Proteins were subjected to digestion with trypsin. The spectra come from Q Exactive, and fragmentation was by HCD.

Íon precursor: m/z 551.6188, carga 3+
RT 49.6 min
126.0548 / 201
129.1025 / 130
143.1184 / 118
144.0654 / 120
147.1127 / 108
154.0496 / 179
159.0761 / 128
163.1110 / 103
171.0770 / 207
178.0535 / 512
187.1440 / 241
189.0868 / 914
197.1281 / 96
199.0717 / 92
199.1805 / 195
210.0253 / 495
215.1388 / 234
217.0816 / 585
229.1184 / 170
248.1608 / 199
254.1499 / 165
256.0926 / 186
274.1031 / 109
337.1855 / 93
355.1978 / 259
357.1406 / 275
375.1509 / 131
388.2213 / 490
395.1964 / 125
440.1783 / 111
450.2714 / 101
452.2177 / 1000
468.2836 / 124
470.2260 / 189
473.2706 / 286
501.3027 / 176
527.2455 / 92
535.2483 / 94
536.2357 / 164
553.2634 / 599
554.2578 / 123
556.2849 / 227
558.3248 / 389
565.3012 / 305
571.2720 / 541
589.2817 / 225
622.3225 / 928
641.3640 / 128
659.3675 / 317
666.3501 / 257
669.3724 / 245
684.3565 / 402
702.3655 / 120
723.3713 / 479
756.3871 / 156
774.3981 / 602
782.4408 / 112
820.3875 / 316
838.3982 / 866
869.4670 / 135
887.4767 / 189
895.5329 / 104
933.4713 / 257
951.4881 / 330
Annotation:
y1-H2O+ 129.1025
y1+ 147.1127
internal-GT 159.0761
internal-TL-CO 187.1440
a2+ 189.0868
internal-TL-H2O 197.1281
b2-H2O+ 199.0717
internal-TL 215.1388
b2+ 217.0816
internal-ID 229.1184
y2+ 248.1608
b3-H2O+ 256.0926
b3+ 274.1031
b4-H2O+ 357.1406
b4+ 375.1509
y4-CH4SO+ 388.2213
y3+ 395.1964
y4+ 452.2177
b5-H2O+ 470.2260
y5-CH4SO+ 501.3027
y6-CH4SO+ 558.3248
y5+ 565.3012
b6-H2O+ 571.2720
b6+ 589.2817
y6+ 622.3225
y7-CH4SO+ 659.3675
b7-H2O+ 684.3565
b7+ 702.3655
y7+ 723.3713
y15-H2O++ 774.3981
y8-H2O+ 820.3875
y8+ 838.3982
y9-CH4SO+ 887.4767
y9-H2O+ 933.4713
y9+ 951.4881
Ranking:
1) SEGTLTIIDTGIGM(+15.99)TK (confidence 99%)
Chemical formula: C69H121N17O27S
Calculated monoisotopic mass: 1651.8339 Da
Mass error: +0.4 ppm
Bond coverage: 13 of 15
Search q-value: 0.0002
Neutral mass: 1651.835 Da
Another precursor seems to contribute: RGDINILLLGDPGTAK [z=3] - y5+ 473.2706, b5+ 556.2849, b6+ 669.3724, b8+ 895.5329